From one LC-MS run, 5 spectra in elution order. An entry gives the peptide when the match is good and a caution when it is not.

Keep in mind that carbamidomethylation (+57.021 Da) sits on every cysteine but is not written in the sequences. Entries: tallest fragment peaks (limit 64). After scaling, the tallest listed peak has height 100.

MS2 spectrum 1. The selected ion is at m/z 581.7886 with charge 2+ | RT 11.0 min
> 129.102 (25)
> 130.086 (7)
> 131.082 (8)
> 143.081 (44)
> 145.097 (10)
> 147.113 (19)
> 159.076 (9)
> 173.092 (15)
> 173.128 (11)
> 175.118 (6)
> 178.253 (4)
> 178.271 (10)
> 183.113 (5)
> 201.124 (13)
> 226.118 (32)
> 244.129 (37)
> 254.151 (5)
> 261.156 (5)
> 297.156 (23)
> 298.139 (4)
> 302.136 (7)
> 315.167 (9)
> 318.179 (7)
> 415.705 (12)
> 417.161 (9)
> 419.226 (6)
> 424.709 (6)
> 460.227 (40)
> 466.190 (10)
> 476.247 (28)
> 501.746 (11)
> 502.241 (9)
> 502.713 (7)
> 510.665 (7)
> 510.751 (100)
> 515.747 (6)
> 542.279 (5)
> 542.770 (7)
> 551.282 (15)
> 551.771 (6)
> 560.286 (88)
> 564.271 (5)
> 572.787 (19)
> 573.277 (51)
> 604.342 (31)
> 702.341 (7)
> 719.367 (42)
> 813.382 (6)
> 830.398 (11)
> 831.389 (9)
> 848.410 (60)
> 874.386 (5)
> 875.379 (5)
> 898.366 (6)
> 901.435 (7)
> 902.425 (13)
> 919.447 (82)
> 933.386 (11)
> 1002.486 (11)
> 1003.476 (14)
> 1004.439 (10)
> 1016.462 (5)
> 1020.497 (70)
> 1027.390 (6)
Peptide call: [+43.0058]-VTAEDKGTGNK, 70%; else none of these, 30%
Neutral mass: 1161.563 Da
Assignments: y10++ at 510.751, y9+ at 919.447, y10+ at 1020.497, y8+ at 848.410, parent-NH3++ at 573.277, b1+ at 143.081, y7+ at 719.367, y9++ at 460.227, b2+ at 244.129, b2-H2O+ at 226.118, y6+ at 604.342, y5+ at 476.247, y1-H2O+ at 129.102, b3-H2O+ at 297.156, parent-H2O++ at 572.787, y1+ at 147.113, TA internal at 173.092, y10-NH3+ at 1003.476, b9+ at 902.425, y8-H2O++ at 415.705, y10-H2O++ at 501.746, y10-H2O+ at 1002.486, y8-H2O+ at 830.398, TA-CO internal at 145.097, y8-NH3+ at 831.389, GT internal at 159.076, b3+ at 315.167, y10-NH3++ at 502.241, TAED internal at 417.161, GT-CO internal at 131.082, y7-NH3+ at 702.341, y9-H2O+ at 901.435, y1-NH3+ at 130.086, TAE internal at 302.136, y3+ at 318.179, y8++ at 424.709, y4+ at 419.226, y2+ at 261.156, b10+ at 1016.462

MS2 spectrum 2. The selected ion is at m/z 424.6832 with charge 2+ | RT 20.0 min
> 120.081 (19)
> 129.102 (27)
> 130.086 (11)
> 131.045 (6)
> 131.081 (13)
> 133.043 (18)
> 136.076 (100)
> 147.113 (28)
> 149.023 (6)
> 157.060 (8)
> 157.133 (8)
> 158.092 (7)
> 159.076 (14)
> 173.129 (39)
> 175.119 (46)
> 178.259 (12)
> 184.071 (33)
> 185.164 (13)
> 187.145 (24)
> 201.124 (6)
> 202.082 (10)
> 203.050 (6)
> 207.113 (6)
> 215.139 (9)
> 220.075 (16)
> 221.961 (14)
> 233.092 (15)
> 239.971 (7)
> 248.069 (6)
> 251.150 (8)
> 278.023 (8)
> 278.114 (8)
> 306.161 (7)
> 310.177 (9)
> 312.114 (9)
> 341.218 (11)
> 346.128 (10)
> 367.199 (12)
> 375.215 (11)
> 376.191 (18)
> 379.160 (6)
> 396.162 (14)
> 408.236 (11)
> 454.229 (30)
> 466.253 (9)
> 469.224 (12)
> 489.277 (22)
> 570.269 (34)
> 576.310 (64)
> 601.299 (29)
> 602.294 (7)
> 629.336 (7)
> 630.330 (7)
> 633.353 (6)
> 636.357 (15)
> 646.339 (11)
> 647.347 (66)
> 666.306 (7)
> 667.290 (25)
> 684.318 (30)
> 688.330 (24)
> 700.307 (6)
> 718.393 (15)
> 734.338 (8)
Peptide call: CSFSGYK, 99%
Chemical formula: C37H53N9O12S
Monoisotopic mass: 847.3534 Da
Bond coverage: 6 of 6
Source protein: Large ribosomal subunit protein eL24 (Rpl24, Q8BP67)
Organism: Mus musculus
Neutral mass: 847.352 Da
Order taken from the database: none
Assignments: Y immonium at 136.076, y4+ at 454.229, y5+ at 601.299, y1+ at 147.113, y1-H2O+ at 129.102, y6+ at 688.330, F immonium at 120.081, a1+ at 133.043, a2+ at 220.075, y3+ at 367.199, y1-NH3+ at 130.086, y2+ at 310.177, b2+ at 248.069, SFSG internal at 379.160

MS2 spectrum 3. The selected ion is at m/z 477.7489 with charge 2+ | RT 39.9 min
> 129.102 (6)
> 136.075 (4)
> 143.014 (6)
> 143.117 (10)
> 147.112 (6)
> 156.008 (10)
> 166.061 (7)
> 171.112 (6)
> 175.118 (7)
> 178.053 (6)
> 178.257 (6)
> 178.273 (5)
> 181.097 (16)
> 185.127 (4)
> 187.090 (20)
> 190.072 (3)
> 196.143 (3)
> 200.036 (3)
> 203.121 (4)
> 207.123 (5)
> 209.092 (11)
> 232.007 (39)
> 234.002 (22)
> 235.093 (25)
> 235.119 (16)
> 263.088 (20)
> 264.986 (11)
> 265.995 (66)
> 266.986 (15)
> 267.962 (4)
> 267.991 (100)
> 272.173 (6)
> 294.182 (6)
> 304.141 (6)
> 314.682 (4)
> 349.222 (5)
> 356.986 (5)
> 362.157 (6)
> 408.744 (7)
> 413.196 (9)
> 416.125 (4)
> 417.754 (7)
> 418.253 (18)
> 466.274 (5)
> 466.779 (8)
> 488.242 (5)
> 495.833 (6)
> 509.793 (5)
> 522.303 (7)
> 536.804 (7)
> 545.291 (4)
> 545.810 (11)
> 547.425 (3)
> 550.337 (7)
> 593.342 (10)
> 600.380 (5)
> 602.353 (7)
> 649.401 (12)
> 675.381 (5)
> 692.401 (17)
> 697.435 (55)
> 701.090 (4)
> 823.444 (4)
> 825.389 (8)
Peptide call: MMVAGFK[+43.0058]K, 40%; else none of these, 60%
Neutral mass: 953.483 Da
Assignments: a2+ at 235.093, b2+ at 263.088, y6+ at 692.401, y5+ at 593.342, y4+ at 522.303, y1-H2O+ at 129.102, b3+ at 362.157, y1+ at 147.112, y6-NH3+ at 675.381, y7+ at 823.444

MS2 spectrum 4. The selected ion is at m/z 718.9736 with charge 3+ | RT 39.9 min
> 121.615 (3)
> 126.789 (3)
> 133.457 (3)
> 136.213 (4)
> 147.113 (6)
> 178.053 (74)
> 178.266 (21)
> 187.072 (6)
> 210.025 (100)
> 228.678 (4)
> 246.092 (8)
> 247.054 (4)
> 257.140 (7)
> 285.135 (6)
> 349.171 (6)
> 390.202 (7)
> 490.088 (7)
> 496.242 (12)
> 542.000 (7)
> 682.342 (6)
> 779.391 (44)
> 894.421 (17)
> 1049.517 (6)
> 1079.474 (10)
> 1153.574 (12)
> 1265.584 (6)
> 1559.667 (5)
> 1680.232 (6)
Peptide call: MNAENNNTGEGQDPSVFSDK picked at isotope +1, 90%
Chemical formula: C86H132N26O37S
Monoisotopic mass: 2152.8967 Da
Bond coverage: 8 of 19
Source protein: Steroid 17-alpha-hydroxylase/17,20 lyase (Cyp17a1, P27786)
Organism: Mus musculus
Neutral mass: 2153.899 Da (M+1 peak)
Order taken from the database: M1-N2, A3-T8, G9-Q12, S15-V16, S18-D19
Assignments: y7+ at 779.391, y8+ at 894.421, y4+ at 496.242, b2+ at 246.092, y7++ at 390.202, y1+ at 147.113, y3+ at 349.171, y6+ at 682.342, y12+ at 1265.584

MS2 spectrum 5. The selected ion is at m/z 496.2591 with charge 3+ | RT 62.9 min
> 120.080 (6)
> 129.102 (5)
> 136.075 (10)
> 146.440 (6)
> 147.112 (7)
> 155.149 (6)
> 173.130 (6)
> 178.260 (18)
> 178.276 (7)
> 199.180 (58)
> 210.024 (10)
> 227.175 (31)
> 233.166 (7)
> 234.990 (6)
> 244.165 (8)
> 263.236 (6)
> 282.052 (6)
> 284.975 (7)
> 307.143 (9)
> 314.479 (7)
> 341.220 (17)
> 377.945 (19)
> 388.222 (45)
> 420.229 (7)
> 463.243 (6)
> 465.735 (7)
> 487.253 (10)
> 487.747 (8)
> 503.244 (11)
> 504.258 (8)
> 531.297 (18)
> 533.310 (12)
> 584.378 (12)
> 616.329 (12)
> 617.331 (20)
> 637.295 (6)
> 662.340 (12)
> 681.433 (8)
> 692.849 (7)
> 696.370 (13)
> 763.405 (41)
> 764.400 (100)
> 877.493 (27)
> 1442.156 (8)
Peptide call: KTGMLMQYLLCK picked at isotope +1, 90%
Chemical formula: C65H112N16O17S3
Monoisotopic mass: 1484.7553 Da
Bond coverage: 7 of 11
Source protein: Melanoma-associated antigen B4 (Mageb4, A2A9R3)
Organism: Mus musculus
Neutral mass: 1485.755 Da (M+1 peak)
Order taken from the database: K1-L5
Assignments: b5+ at 531.297, y5+ at 696.370, y4+ at 533.310, b6+ at 662.340, Y immonium at 136.075, y2+ at 307.143, y1+ at 147.112, y3+ at 420.229, y1-H2O+ at 129.102

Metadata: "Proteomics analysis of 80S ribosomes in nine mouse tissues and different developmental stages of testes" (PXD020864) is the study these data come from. Sample origin: Mus musculus. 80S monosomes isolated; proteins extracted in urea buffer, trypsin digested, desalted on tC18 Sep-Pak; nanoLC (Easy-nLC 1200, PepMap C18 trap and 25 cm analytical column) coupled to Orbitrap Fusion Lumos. The sample: material: testis; time: 4 weeks postnatal; extract: 80S ribosome (monosome) proteins. The protease here was trypsin. Run on Orbitrap Fusion Lumos, fragmented with HCD.